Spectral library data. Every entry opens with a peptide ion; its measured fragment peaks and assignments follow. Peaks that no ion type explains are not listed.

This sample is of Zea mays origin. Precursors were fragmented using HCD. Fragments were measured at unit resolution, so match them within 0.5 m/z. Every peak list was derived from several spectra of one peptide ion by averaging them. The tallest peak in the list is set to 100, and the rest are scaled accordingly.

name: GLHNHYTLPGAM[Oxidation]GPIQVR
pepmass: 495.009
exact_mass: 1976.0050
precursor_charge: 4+
mass_to_charge: [155.1, 402.3, 412.4, 515.5, 559.4, 581.5, 612.5, 613.4, 652.4, 669.5, 670.5, 722.4, 805.5, 823.5, 918.5, 936.6, 937.5]
h: [33, 39, 19, 44, 15, 29, 64, 18, 9, 100, 31, 12, 12, 13, 17, 37, 14]
annotation: ["b3^2", "y3", "b7^2", "y4", "b5", "b11^2", "y5", "y5 M+1", "y6-17", "y6", "y6 M+1", "b6", "b7-18", "b7", "b8-18", "b8", "b8 M+1"]
Probability correct: 99%

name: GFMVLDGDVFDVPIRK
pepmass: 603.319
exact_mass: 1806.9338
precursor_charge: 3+
mass_to_charge: [120.2, 177.1, 205.1, 336.1, 487.4, 496.4, 513.4, 514.4, 573.5, 612.5, 613.5, 631.1, 687.7, 727.5, 728.5, 736.9, 874.6, 875.6, 973.6, 974.6, 1145.6, 1146.6, 1260.7, 1261.7, 1373.8]
h: [33, 84, 36, 31, 11, 13, 100, 24, 28, 82, 24, 32, 51, 51, 20, 12, 82, 36, 30, 12, 23, 15, 33, 21, 11]
annotation: ["imm. F", "a2", "b2", "b3", "y8^2", "y4-17", "y4", "y4 M+1", "y10^2", "y5", "y5 M+1", "y11^2", "y12^2", "y6", "y6 M+1", "y13^2", "y7", "y7 M+1", "y8", "y8 M+1", "y10", "y10 M+1", "y11", "y11 M+1", "y12"]
Probability correct: 99%

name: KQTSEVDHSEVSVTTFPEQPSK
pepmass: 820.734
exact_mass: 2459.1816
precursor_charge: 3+
mass_to_charge: [129.1, 331.2, 463.5, 506.8, 571.4, 621.0, 655.5, 685.5, 686.4, 788.4, 832.5, 933.6, 1034.6, 1035.6, 1102.8, 1220.6, 1221.7]
h: [66, 58, 20, 29, 62, 56, 88, 100, 38, 19, 29, 39, 48, 25, 21, 41, 24]
annotation: ["b2^2 or y1-18", "y3", "b8^2", "b9^2", "b10^2", "b11^2", "b12-18^2 or b6-18", "y6", "y6 M+1", "b7", "y7", "y8", "y9", "y9 M+1", "y20^2", "y11", "y11 M+1"]
Probability correct: 99%